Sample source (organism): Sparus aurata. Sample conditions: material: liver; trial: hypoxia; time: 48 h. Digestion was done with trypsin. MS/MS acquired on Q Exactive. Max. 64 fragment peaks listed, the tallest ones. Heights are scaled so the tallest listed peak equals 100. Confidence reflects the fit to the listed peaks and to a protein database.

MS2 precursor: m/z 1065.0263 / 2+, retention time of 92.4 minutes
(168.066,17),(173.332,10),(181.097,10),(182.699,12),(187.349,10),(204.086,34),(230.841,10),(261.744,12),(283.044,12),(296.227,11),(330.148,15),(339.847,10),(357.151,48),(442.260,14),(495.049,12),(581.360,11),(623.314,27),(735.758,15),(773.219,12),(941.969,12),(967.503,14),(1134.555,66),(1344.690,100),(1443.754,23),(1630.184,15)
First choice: NNQPTMVPIPNSNVSFGNAK
Reliability: 0.90
Modified residues: none | Chemical formula: C91H145N27O30S | Calculated monoisotopic mass: 2128.0371 Da | Mass error: +0.4 ppm | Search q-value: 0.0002 | Protein: Metalloendopeptidase (LOC115580129, A0A671UG16) | Taxon: Sparus aurata | Order not shown by the fragments: N1-Q3, P4-M6, P8-I9, P10-V14, S15-K20
Fragment ions: 330.15 is PTM internal, 357.15 is b3, 623.31 is y6, 941.97 is y18-H2O++, 1134.56 is y11, 1344.69 is y13, 1443.75 is y14